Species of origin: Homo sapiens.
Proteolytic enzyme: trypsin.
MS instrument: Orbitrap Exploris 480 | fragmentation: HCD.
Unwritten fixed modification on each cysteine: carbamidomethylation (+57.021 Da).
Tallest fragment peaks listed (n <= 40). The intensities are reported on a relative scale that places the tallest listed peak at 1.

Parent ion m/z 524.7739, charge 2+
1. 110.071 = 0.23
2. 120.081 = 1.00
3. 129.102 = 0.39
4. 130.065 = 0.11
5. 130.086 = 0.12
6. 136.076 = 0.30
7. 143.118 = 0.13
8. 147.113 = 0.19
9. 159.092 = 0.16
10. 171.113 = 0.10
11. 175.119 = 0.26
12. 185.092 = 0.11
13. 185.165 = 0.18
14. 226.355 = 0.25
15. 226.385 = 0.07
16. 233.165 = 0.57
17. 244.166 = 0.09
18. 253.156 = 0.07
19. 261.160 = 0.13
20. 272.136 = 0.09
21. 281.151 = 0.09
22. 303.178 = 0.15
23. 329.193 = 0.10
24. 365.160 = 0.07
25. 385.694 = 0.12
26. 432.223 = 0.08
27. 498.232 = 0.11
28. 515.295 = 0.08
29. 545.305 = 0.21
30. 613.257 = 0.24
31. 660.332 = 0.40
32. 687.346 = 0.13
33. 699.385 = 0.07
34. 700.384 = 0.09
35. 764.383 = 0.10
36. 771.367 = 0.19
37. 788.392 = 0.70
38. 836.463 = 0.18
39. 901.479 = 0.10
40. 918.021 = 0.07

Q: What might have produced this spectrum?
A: FLQDLEQR
Confidence in the match: 99%
Close rivals: none

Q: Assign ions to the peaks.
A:
Imm-F: 120.081
y6: 788.392
a2: 233.165
y5: 660.332
y1: 175.119
y4: 545.305
y6-NH3: 771.367
y2: 303.178
b2: 261.160
y6-H2O++: 385.694
y7: 901.479
y3: 432.223

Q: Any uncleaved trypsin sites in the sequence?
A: Missed cleavages: none.